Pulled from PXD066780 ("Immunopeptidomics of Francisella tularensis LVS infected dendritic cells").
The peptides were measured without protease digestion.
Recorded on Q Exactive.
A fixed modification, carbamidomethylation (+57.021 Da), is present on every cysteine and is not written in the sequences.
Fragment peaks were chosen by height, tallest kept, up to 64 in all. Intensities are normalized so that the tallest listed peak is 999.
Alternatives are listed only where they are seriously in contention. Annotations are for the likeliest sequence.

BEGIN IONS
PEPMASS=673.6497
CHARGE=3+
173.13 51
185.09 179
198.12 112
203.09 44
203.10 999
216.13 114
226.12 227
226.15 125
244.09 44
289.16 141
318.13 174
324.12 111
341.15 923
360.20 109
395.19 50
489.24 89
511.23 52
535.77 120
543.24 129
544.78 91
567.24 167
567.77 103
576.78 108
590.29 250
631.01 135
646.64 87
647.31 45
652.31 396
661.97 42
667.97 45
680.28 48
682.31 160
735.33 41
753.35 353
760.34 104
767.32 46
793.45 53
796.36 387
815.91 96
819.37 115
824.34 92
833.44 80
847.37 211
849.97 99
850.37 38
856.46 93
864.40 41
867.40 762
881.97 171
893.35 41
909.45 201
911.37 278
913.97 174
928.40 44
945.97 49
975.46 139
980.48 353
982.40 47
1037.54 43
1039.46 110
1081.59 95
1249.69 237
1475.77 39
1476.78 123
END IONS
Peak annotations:
- 360.20: y(3) +NRA
- 489.24: y(4) +E
- 590.29: y(5) +T
- 753.35: y(6) +Y
- 867.40: y(7) +N
- 980.48: y(8) +I
- 680.28: b(5)
- 767.32: b(6) +S
- 824.34: b(7) +G
- 911.37: b(8) +S
- 1039.46: b(9) +K
- 576.78: b(10)^2+ +I
- 850.37: y(7)-NH3
- 760.34: b(7)-CH4SO
- 847.37: b(8)-CH4SO
- 893.35: b(8)-H2O
- 975.46: b(9)-CH4SO
- 511.23: b(9)-H2O^2+
- 567.77: b(10)-H2O^2+
- 652.31: p-CH4SO^3+
- 667.97: p-NH3^3+
Suggested sequence: RDNM(+15.99)FSGSKINYTENRA
ID confidence: near certain, 99%
Formula: C83H131N27O30S; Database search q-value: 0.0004; Taxon: Mus musculus; Precursor neutral mass: 2017.927 Da